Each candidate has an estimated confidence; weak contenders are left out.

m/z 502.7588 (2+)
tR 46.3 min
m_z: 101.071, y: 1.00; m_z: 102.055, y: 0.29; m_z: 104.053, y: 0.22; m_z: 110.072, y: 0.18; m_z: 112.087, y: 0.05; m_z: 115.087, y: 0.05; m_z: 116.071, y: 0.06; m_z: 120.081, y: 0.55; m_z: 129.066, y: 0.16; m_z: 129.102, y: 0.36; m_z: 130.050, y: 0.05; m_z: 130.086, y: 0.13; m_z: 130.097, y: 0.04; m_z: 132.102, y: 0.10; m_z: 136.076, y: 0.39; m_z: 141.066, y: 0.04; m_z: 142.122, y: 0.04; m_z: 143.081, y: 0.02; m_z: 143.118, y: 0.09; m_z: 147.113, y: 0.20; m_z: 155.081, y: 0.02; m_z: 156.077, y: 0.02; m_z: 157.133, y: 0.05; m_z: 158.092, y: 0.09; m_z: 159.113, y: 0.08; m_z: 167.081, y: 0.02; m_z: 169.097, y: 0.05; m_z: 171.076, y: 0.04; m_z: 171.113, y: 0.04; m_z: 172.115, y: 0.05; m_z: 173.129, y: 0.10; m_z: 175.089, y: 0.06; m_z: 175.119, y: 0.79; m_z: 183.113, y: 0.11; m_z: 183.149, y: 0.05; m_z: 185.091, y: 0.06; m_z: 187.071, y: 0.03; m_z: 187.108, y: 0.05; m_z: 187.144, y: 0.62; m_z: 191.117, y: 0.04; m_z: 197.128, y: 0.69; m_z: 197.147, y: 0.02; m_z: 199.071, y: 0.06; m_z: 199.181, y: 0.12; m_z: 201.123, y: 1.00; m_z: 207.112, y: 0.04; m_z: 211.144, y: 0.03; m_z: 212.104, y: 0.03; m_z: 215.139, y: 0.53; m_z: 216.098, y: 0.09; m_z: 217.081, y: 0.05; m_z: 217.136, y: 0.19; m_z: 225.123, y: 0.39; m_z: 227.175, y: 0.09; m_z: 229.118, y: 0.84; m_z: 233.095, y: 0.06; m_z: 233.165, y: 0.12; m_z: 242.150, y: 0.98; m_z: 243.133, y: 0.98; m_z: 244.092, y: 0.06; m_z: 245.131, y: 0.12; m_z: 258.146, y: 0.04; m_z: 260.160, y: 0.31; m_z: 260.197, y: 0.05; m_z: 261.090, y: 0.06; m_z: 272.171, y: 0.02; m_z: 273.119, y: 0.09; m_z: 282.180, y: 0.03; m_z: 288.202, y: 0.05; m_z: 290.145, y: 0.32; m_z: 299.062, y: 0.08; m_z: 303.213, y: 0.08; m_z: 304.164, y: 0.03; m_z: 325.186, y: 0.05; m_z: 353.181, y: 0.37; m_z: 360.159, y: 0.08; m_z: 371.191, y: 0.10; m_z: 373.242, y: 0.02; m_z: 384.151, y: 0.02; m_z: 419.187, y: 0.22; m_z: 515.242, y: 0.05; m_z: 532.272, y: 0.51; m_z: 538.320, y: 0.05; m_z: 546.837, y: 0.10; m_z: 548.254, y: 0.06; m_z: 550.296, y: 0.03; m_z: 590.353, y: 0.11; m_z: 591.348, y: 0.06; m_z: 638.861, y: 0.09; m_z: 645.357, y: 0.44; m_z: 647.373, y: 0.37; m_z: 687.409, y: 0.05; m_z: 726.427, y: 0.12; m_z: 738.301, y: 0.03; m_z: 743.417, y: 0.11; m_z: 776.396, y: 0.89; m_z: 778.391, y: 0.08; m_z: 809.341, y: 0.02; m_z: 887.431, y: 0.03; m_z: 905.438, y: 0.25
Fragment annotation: {"175.119": "y1 +R", "290.145": "y2 +D", "419.187": "y3 +E", "532.272": "y4 +L", "645.357": "y5 +L", "776.396": "y6 +M", "905.438": "y7 +E", "229.118": "b2 +VE", "360.159": "b3 +M", "158.092": "y1-NH3", "273.119": "y2-NH3", "515.242": "y4-NH3", "887.431": "y7-H2O", "201.123": "a2", "102.055": "imm(E)", "104.053": "imm(M)", "112.087": "imm(R-NH3)"}
Leading candidate: VEMLLEDR [99%]
Monoisotopic mass: 1003.5008 Da
Mass error: +2.2 ppm
Share of listed intensity explained: 34%
Cleavages seen: 7 of 7
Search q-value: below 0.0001
Observed mass: 1003.503 Da

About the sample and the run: Taxon: Drosophila melanogaster. Protease for the digest: trypsin. Which instrument and fragmentation? Q Exactive and HCD.